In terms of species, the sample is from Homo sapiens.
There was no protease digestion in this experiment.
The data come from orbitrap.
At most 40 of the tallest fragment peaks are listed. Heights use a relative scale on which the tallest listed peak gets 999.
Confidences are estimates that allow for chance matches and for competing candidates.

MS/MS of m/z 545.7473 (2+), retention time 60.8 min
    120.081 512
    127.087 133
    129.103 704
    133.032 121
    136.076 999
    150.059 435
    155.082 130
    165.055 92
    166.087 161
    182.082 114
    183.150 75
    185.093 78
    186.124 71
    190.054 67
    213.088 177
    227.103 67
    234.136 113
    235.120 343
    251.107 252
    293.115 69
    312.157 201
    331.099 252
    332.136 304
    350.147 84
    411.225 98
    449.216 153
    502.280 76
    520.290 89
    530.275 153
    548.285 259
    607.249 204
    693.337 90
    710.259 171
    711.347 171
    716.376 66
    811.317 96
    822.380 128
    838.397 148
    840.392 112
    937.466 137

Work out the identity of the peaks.
150.059 is y1 +M | 251.107 is y2 +T | 235.120 is b2 +HP | 350.147 is b3 +D | 449.216 is b4 +V | 548.285 is b5 +V | 711.347 is b6 +Y | 840.392 is b7 +E | 332.136 is b3-H2O | 530.275 is b5-H2O | 693.337 is b6-H2O | 822.380 is b7-H2O | 520.290 is a5 | 185.093 is int PD-CO | 213.088 is int PD | 293.115 is int YE | 312.157 is int PDV | 411.225 is int PDVV | 136.076 is Imm-Y

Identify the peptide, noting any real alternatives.
HPDVVYETM (99%)

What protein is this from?
DCC-interacting protein 13-alpha (APPL1, Q9UKG1), residues 517 to 525.

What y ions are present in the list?
y1 and y2.

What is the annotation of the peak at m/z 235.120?
The ion b2 accounts for m/z 235.120: the first 2 residues (HP), charge 1+.

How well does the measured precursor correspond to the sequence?
theoretical_mz=545.7473; error=0.0 ppm.